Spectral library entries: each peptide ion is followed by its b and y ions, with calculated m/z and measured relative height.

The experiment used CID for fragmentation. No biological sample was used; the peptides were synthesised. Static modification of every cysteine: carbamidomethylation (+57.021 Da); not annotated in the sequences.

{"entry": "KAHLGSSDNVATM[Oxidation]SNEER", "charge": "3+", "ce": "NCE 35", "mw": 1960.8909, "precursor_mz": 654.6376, "peakList": [[304.1616, 110, "y2"], [337.1983, 30, "b3"], [391.1609, 50, "y6 2+"], [398.7010, 30, "b8 2+"], [433.2041, 90, "y3"], [441.6847, 210, "y7 2+"], [450.2823, 50, "b4"], [455.7225, 200, "b9 2+"], [477.2033, 150, "y8 2+"], [505.2567, 999, "b10 2+"], [507.3038, 20, "b5"], [526.7375, 110, "y9 2+"], [540.7753, 559, "b11 2+"], [547.2471, 110, "y4"], [583.7590, 40, "y10 2+"], [591.2991, 230, "b12 2+"], [594.3358, 20, "b6"], [634.2791, 330, "y5"], [664.8168, 50, "b13 2+"], [708.3328, 120, "b14 2+"], [728.3044, 10, "y13 2+"], [756.8152, 30, "y14 2+"], [765.3543, 60, "b15 2+"], [781.3145, 220, "y6"], [796.3948, 40, "b8"], [813.3572, 40, "y15 2+"], [829.8755, 170, "b16 2+"], [881.8867, 80, "y16 2+"], [882.3622, 519, "y7"], [894.3969, 100, "b17 2+"], [910.4377, 100, "b9"], [917.4052, 10, "y17 2+"], [953.3993, 410, "y8"], [1009.5061, 240, "b10"], [1080.5432, 120, "b11"], [1181.5909, 20, "b12"]]}

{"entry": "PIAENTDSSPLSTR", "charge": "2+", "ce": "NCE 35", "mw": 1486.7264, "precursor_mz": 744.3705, "peakList": [[211.1441, 40, "b2"], [276.1666, 50, "y2"], [282.1812, 130, "b3"], [363.1987, 150, "y3"], [411.2238, 260, "b4"], [476.2827, 30, "y4"], [525.2667, 150, "b5"], [539.2622, 10, "y10 2+"], [573.3355, 759, "y5"], [626.3144, 60, "b6"], [639.3021, 70, "y12 2+"], [660.3675, 370, "y6"], [695.8441, 70, "y13 2+"], [747.3995, 120, "y7"], [828.3734, 80, "b8"], [862.4265, 709, "y8"], [915.4054, 150, "b9"], [963.4742, 539, "y9"], [1077.5171, 819, "y10"], [1125.5422, 70, "b11"], [1206.5597, 440, "y11"], [1212.5742, 30, "b12"], [1277.5968, 999, "y12"], [1313.6219, 20, "b13"], [1390.6809, 30, "y13"]]}

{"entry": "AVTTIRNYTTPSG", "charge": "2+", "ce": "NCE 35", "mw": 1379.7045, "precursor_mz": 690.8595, "peakList": [[260.1241, 410, "y3"], [361.1718, 100, "y4"], [462.2195, 40, "y5"], [486.2922, 20, "b5"], [561.3011, 20, "b10 2+"], [605.8068, 60, "y11 2+"], [625.2828, 20, "y6"], [642.3933, 50, "b6"], [653.3435, 100, "b12 2+"], [655.3409, 10, "y12 2+"], [739.3257, 20, "y7"], [756.4363, 20, "b7"], [895.4268, 70, "y8"], [919.4996, 120, "b8"], [1008.5109, 20, "y9"], [1020.5472, 190, "b9"], [1109.5586, 10, "y10"], [1121.5950, 999, "b10"], [1210.6062, 10, "y11"]]}

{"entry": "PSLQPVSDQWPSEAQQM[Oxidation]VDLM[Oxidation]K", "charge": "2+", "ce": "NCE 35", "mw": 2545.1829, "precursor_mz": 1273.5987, "peakList": [[407.2323, 40, "y3"], [426.2347, 80, "b4"], [522.2592, 70, "y4"], [523.2875, 20, "b5"], [621.3276, 40, "y5"], [622.3559, 70, "b6"], [704.8260, 20, "y12 2+"], [709.3879, 50, "b7"], [768.3630, 50, "y6"], [797.8657, 10, "y13 2+"], [824.4149, 310, "b8"], [896.4216, 60, "y7"], [919.4084, 20, "y15 2+"], [952.4734, 110, "b9"], [962.9244, 10, "y16 2+"], [1024.4802, 50, "y8"], [1060.9850, 220, "y18 2+"], [1095.5173, 160, "y9"], [1125.0143, 60, "y19 2+"], [1138.5527, 410, "b10"], [1181.5563, 40, "y20 2+"], [1224.5599, 50, "y10"], [1225.0724, 20, "y21 2+"], [1235.6055, 30, "b11"], [1311.5919, 60, "y11"], [1322.6376, 10, "b12"], [1408.6447, 999, "y12"], [1451.6802, 100, "b13"], [1522.7173, 40, "b14"], [1594.7240, 250, "y13"], [1650.7759, 60, "b15"], [1722.7826, 130, "y14"], [1778.8344, 40, "b16"], [1837.8096, 70, "y15"], [1924.8416, 160, "y16"], [1925.8698, 60, "b17"]]}

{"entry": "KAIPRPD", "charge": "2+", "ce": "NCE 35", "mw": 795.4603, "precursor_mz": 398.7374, "peakList": [[200.1394, 50, "b2"], [231.0975, 30, "y2"], [299.1714, 20, "y5 2+"], [313.2234, 180, "b3"], [387.1987, 20, "y3"], [484.2514, 999, "y4"], [566.3773, 20, "b5"], [597.3355, 400, "y5"], [668.3726, 879, "y6"]]}

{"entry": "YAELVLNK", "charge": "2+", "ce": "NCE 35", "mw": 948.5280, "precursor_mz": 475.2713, "peakList": [[147.1128, 10, "y1"], [235.1077, 420, "b2"], [261.1557, 130, "y2"], [358.2211, 10, "y6 2+"], [364.1503, 210, "b3"], [374.2398, 260, "y3"], [576.3028, 180, "b5"], [586.3923, 330, "y5"], [689.3868, 80, "b6"], [715.4349, 999, "y6"], [786.4720, 150, "y7"], [803.4298, 30, "b7"]]}

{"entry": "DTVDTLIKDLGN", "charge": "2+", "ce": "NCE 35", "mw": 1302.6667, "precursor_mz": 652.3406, "peakList": [[190.0822, 70, "y2"], [217.0819, 80, "b2"], [303.1663, 50, "y3"], [316.1503, 40, "b3"], [330.1898, 40, "y6 2+"], [418.1932, 120, "y4"], [431.1772, 130, "b4"], [494.7691, 50, "y9 2+"], [501.2611, 40, "b9 2+"], [532.2249, 180, "b5"], [544.3033, 320, "y10 2+"], [546.2882, 999, "y5"], [557.8032, 80, "b10 2+"], [586.3139, 170, "b11 2+"], [594.8271, 70, "y11 2+"], [645.3090, 30, "b6"], [659.3723, 859, "y6"], [758.3931, 639, "b7"], [772.4564, 330, "y7"], [873.5040, 230, "y8"], [886.4880, 90, "b8"], [988.5309, 310, "y9"], [1001.5150, 170, "b9"], [1087.5994, 60, "y10"], [1114.5990, 919, "b10"], [1171.6205, 500, "b11"]]}